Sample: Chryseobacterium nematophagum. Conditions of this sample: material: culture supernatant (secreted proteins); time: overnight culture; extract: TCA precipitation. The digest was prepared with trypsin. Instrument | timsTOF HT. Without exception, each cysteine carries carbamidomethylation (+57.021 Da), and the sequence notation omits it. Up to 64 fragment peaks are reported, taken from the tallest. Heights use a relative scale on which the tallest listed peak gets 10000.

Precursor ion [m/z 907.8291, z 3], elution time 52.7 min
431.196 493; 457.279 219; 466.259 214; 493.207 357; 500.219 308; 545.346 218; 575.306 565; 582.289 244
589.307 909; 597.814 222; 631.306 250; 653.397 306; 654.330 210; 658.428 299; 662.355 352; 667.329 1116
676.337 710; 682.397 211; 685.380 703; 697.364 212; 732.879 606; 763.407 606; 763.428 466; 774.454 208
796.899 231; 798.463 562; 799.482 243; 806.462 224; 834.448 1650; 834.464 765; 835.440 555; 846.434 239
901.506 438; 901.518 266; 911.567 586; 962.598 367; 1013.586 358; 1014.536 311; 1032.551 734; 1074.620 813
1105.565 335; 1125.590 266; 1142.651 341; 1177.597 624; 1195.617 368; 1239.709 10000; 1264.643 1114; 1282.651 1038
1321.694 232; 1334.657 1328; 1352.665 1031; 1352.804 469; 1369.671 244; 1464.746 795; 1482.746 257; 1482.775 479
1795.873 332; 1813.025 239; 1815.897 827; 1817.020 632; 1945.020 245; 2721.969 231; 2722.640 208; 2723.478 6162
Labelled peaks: y4 (545.346); y5 +I (658.428); y7 +QD (901.506); y10 +GAL (1142.651); y11 +P (1239.709); y12 +I (1352.804); b6 (662.355); b7 +T (763.407); b8 +A (834.448); b9^2 +P (466.259); b10 +T (1032.551); b11 +Y (1195.617); b12 +S (1282.651); b13 +S (1369.671); b14 +I (1482.746); b10-H2O (1014.536); b11-H2O (1177.597); b11-H2O^2 (589.307); b12-H2O (1264.643); b13-NH3 (1352.665); b13-H2O^2 (676.337); b14-H2O (1464.746); b14-H2O^2 (732.879); int(PGALQD) (582.289)
Assignment: RFTGTVTAPTYSSIPGALQDILKER, very strong
Modified residues: none | Chemical formula: C121H197N33O38 | Error: +5.8 ppm | Explained intensity: 51% | Bonds covered: 13 of 24 | Precursor neutral mass: 2720.465 Da